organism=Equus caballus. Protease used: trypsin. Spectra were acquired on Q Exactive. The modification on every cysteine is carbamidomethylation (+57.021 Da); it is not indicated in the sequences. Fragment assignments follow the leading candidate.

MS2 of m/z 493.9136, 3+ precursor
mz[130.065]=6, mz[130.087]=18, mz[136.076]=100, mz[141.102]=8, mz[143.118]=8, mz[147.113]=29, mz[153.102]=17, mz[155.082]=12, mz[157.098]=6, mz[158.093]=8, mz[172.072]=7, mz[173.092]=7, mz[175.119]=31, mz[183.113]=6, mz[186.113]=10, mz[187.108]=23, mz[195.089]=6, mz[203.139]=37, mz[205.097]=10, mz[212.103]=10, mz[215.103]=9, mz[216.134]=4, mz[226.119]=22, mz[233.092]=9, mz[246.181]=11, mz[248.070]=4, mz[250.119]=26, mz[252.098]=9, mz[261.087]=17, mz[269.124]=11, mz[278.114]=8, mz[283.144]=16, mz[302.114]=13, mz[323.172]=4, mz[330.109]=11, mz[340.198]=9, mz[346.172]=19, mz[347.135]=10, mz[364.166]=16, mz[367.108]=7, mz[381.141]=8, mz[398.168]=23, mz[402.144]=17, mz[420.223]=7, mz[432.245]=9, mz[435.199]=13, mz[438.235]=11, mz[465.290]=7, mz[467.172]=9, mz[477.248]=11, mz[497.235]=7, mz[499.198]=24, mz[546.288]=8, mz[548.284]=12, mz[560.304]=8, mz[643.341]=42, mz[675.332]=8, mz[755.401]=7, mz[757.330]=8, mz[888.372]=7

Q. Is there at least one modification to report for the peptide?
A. No, nothing to report.

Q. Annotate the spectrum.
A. y1+ at 147.113, y2+ at 246.181, y4+ at 432.245, y5+ at 546.288, y6+ at 643.341, b2+ at 248.070, b4+ at 402.144, b5+ at 499.198, y1-NH3+ at 130.087

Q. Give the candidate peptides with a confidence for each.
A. SCGPPPQLPNGEVK
Confidence: confident